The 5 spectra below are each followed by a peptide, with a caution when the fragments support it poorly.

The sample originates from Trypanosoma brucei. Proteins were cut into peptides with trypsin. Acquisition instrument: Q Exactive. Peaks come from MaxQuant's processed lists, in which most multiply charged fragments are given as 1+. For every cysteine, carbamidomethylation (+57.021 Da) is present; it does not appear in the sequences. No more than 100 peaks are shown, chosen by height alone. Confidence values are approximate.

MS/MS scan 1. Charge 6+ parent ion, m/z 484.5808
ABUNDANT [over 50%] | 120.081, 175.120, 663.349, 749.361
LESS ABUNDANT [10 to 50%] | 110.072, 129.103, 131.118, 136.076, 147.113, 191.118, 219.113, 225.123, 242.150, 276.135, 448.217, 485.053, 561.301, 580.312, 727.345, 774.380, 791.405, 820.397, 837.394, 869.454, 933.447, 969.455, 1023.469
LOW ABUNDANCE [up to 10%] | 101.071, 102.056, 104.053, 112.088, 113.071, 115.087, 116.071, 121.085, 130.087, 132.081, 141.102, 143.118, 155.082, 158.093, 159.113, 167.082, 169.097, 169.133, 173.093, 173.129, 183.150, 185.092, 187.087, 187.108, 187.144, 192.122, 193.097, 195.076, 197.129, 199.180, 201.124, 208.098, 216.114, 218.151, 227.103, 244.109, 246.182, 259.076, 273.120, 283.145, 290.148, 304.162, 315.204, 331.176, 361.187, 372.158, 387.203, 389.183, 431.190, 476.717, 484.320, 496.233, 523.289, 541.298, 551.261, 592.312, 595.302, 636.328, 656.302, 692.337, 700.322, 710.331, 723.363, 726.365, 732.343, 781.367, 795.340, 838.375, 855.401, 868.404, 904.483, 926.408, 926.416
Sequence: no reliable match
Neutral mass: 2901.441 Da

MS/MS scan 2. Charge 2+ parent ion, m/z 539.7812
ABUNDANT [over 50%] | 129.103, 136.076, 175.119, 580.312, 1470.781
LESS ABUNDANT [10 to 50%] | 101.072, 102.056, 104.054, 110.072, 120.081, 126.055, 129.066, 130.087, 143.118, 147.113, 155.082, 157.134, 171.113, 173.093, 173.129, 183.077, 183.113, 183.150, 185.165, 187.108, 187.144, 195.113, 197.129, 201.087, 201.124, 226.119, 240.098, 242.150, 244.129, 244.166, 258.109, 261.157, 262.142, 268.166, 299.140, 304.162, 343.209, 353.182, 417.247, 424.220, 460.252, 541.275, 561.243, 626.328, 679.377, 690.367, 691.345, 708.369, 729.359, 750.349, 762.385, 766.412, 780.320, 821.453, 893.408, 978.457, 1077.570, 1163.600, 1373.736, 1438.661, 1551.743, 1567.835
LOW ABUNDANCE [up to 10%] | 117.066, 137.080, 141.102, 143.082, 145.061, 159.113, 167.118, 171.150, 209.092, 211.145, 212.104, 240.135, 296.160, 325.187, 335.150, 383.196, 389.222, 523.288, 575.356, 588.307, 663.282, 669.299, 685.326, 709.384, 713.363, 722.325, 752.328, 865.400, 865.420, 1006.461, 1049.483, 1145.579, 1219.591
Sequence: EQLQYLER 0.98
Error: +2.2 ppm
Cleavages seen: 6 of 7
Species: Trypanosoma brucei
Neutral mass: 1077.548 Da
Assignments: 580.312: y4, 136.076: imm(Y), 175.119: y1, 821.453: y6, 240.098: b2-H2O, 102.056: a1, 708.369: y5, 417.247: y3, 691.345: y5-NH3, 353.182: b3-H2O, 101.072: imm(Q), 258.109: b2, 304.162: y2, 137.080: imm(Y) 13C

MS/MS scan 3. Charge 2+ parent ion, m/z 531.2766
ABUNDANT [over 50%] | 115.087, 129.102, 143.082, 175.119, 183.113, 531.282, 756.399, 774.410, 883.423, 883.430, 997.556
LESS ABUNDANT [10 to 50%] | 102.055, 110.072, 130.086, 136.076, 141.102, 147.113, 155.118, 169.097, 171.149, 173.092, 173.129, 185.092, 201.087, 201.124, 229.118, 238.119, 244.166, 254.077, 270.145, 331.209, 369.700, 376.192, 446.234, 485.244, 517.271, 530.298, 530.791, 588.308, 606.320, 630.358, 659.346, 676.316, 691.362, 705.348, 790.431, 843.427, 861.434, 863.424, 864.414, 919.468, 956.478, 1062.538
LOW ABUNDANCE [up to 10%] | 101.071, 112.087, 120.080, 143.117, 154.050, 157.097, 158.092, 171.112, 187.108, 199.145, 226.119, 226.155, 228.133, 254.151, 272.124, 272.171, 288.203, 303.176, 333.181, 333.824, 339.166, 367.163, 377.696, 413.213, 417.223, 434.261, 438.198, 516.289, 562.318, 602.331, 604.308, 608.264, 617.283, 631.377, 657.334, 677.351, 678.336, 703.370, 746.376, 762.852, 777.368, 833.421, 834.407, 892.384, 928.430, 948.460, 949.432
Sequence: TVSQSTVDPK 0.65
Neutral mass: 1060.539 Da
Assignments: 756.399: y7-H2O, 129.102: y1-H2O, 531.282: precursor 2+, 774.410: y7, 183.113: b2-H2O, 201.124: b2, 147.113: y1, 843.427: y8-H2O, 270.145: b3-H2O, 485.244: b5-H2O, 861.434: y8, 173.129: a2, 130.086: y1-NH3, 244.166: y2, 101.071: imm(Q), 703.370: b7, 226.155: y2-H2O

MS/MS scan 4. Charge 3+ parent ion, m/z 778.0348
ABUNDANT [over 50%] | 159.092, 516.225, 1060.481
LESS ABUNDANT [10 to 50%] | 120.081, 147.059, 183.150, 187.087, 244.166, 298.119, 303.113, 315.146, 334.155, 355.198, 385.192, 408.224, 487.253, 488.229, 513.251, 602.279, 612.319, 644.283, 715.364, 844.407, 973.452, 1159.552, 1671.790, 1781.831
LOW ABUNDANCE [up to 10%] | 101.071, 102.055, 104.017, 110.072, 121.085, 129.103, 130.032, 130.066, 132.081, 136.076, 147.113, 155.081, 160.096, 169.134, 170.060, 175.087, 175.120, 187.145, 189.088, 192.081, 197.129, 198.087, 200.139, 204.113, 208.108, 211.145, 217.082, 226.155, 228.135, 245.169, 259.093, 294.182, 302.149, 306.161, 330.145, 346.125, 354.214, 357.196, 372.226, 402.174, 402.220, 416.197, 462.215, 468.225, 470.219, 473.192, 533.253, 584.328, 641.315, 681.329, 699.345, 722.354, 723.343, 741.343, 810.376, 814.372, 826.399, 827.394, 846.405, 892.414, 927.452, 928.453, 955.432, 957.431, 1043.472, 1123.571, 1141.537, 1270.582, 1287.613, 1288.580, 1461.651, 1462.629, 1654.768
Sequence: no peptide assigned
Neutral mass: 2331.083 Da

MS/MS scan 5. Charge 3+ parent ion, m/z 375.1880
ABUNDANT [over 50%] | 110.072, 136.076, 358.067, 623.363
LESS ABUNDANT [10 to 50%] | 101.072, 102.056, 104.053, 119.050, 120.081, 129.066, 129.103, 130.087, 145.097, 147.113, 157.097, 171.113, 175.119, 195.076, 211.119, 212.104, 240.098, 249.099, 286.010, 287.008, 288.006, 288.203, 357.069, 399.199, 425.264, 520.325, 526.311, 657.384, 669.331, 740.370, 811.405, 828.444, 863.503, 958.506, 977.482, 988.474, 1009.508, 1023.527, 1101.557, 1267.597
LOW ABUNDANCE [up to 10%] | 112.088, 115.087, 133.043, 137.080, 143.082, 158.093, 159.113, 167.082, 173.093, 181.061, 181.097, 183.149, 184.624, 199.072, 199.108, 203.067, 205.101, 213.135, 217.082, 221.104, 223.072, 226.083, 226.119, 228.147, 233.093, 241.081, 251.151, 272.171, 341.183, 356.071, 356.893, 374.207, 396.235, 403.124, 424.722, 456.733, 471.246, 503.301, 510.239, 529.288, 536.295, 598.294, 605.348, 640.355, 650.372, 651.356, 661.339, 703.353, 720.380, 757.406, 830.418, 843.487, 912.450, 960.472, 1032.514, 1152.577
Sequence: EQENPTHLR 0.95
Error: +0.3 ppm
Cleavages seen: 5 of 8
Species: Trypanosoma brucei
Neutral mass: 1122.542 Da
Assignments: 623.363: y5, 110.072: imm(H), 175.119: y1, 425.264: y3, 102.056: a1, 526.311: y4, 240.098: b2-H2O, 288.203: y2, 101.072: imm(Q), 977.482: y8-NH3, 605.348: y5-H2O, 424.722: y7-H2O 2+, 158.093: y1-NH3, 112.088: imm(R-NH3), 213.135: y3 2+, 241.081: b2-NH3, 720.380: y6-NH3